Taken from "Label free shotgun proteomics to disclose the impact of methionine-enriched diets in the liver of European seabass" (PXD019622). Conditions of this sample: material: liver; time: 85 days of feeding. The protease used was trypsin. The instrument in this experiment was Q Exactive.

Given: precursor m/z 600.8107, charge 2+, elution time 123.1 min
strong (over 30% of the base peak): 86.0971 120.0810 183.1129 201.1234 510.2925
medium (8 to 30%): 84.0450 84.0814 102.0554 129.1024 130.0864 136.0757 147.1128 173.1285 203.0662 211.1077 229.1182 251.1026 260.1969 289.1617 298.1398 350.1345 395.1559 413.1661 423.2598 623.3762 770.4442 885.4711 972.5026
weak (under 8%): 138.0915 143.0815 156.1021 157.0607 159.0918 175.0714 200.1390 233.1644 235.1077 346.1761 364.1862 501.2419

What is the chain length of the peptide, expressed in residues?
10 residues in total.

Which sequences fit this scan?
EVSDFLSYLK [99%]

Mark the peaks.
- a2, 201.12
- immonium F, 120.08
- immonium L/I, 86.10
- y4, 510.29
- y5, 623.38
- y1, 147.11
- y8, 972.50
- y6, 770.44
- y1-H2O, 129.10
- b2-H2O, 211.11
- y2, 260.20
- b4-H2O, 413.17
- immonium K-NH3, 84.08
- y1-NH3, 130.09
- y3, 423.26
- a1, 102.06
- immonium Y, 136.08
- int. SD, 203.07
- b2, 229.12
- b3-H2O, 298.14
- immonium E-H2O, 84.05
- int. SDF, 350.13
- y7, 885.47
- int. SY, 251.10
- int. LSY-H2O, 346.18
- int. SD-CO, 175.07
- int. LSY, 364.19

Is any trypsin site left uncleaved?
No missed sites.